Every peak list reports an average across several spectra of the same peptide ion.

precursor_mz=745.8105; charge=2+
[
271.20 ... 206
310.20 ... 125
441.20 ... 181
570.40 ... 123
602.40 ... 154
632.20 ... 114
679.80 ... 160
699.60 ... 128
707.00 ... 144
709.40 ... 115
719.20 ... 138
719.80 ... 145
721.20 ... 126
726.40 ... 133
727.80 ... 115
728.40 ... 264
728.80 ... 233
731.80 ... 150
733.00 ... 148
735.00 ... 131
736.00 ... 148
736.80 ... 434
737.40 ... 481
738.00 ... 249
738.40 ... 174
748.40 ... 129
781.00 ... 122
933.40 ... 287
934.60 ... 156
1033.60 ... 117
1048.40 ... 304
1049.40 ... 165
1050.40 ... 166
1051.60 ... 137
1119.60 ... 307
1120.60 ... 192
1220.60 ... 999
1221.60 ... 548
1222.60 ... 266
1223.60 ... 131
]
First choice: NGVTADSM(+15.99)EEMYK
P(correct): 0.99
Modifications: oxidation on M8
Molecular formula: C60H95N15O25S2
Theoretical neutral mass: 1489.6065 Da
Order not fixed by the main ion series: N1-V3, S7-E9, Y12-K13
Peak labels: 1220.60 is y10+, 1221.60 is y10+ isotope, 736.80 is prec-H2O++, 1119.60 is y9+, 1048.40 is y8+, 933.40 is y7+, 271.20 is b3+, 1120.60 is y9+ isotope, 441.20 is y3+, 1050.40 is b10+, 1049.40 is y8+ isotope, 934.60 is y7+ isotope, 1051.60 is b10+ isotope, 310.20 is y2+, 570.40 is y4+

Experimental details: Organism(s): Danio rerio. Dissociation method: CID. MS2 resolution: low (0.5 m/z tolerance).